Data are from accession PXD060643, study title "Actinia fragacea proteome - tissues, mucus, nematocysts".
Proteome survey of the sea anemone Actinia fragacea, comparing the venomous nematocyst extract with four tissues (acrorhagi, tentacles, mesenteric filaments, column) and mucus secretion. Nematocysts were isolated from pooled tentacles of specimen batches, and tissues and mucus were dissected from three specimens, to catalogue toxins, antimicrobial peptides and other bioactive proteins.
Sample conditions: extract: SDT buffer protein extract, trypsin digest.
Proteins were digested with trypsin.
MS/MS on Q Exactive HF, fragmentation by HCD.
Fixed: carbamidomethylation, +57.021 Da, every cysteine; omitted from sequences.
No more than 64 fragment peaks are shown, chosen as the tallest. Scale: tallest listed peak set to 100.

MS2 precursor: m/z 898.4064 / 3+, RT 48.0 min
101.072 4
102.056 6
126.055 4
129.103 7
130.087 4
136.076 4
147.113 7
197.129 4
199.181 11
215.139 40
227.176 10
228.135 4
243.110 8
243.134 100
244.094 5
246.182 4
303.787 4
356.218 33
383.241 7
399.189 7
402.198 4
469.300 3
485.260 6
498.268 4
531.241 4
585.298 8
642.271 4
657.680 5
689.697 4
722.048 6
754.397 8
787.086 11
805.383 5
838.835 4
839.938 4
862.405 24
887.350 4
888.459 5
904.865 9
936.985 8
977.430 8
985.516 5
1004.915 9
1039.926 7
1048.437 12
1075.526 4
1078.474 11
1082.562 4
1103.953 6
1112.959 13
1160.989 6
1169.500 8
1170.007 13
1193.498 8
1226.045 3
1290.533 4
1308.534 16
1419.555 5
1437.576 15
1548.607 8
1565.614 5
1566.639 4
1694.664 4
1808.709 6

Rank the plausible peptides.
IEILESSLNEQEDDTDGGYSDHVK - near certain

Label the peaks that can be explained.
- y1, 147.113
- y2, 246.182
- y3, 383.241
- y4, 498.268
- y5, 585.298
- y7, 805.383
- y8, 862.405
- y9, 977.430
- y10, 1078.474
- y11, 1193.498
- y12, 1308.534
- y13, 1437.576
- y14, 1565.614
- y15, 1694.664
- y16, 1808.709
- y16++, 904.865
- y18++, 1004.915
- y19++, 1048.437
- y20++, 1112.959
- y21++, 1169.500
- y22++, 1226.045
- b2, 243.134
- b3, 356.218
- b4, 469.300
- y1-H2O, 129.103
- y1-NH3, 130.087
- y12-H2O, 1290.533
- y13-H2O, 1419.555
- y14-NH3, 1548.607
- y15-H2O++, 838.835
- y19-NH3++, 1039.926
- y20-H2O++, 1103.953
- y21-NH3++, 1160.989
- b7-H2O, 754.397
- a2, 215.139
- internal IL-CO, 199.181
- internal IL, 227.176
- internal LN, 228.135
- internal NE, 244.094
- internal SSLN, 402.198
- internal EILE, 485.260
- immonium Q, 101.072
- immonium E, 102.056
- immonium Y, 136.076
- y21++ M+1, 1170.007

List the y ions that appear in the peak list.
y1, y2, y3, y4, y5, y7, y8, y9, y10, y11, y12, y13, y14, y15, y16, y18, y19, y20, y21 and y22.

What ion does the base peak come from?
m/z 243.134 is b2: the first 2 residues (IE), charge 1+.

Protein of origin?
GRIP and coiled-coil domain-containing protein 2-like (LOC116301995, A0A6P8IJG5, Actinia tenebrosa), residues 2018 to 2041.

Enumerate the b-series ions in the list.
b2, b3 and b4.